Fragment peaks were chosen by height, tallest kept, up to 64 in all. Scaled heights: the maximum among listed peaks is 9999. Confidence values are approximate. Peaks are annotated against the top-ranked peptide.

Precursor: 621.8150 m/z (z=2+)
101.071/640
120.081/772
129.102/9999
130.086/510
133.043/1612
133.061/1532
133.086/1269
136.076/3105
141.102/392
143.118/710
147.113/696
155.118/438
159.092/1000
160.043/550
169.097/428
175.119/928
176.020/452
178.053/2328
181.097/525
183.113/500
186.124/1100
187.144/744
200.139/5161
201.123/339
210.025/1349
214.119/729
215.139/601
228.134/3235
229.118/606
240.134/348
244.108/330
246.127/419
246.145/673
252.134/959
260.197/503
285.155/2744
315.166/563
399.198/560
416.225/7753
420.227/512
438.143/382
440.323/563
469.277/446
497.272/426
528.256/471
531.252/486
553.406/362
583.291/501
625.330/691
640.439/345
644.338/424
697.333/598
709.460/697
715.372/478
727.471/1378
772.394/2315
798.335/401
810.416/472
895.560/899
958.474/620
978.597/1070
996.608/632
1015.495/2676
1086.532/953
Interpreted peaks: {"y1 +R": 175.119, "y4 +PSG": 416.225, "y5 +D": 531.252, "y6 +I": 644.338, "y7 +A": 715.372, "y8 +G": 772.394, "y9 +W": 958.474, "y10 +G": 1015.495, "y11 +A": 1086.532, "b2 +[+57.0215]-VA": 228.134, "b3 +G": 285.155, "b5 +WG": 528.256, "y4-NH3": 399.198, "a1": 129.102, "a2": 200.139, "internal-ID-CO": 201.123, "internal-ID": 229.118, "internal-GW": 244.108, "imm(W)": 159.092}
Suggested sequence: [+57.0215]-VAGWGAIDPSGR
Confidence: 85%
Molecular formula: C54H83N17O17
Theoretical neutral mass: 1241.6153 Da
Error: +0.1 ppm
Bonds covered: 9 of 11
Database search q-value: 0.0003
Neutral mass: 1241.615 Da
Stretches of unproven order: P9-G11

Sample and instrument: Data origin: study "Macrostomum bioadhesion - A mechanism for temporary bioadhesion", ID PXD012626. Taxonomy: Macrostomum lignano. Sample details: strain: DV1; material: adhesive footprints. Enzymatic digestion was performed using trypsin. MS2 spectra: HCD, acquired on Q Exactive.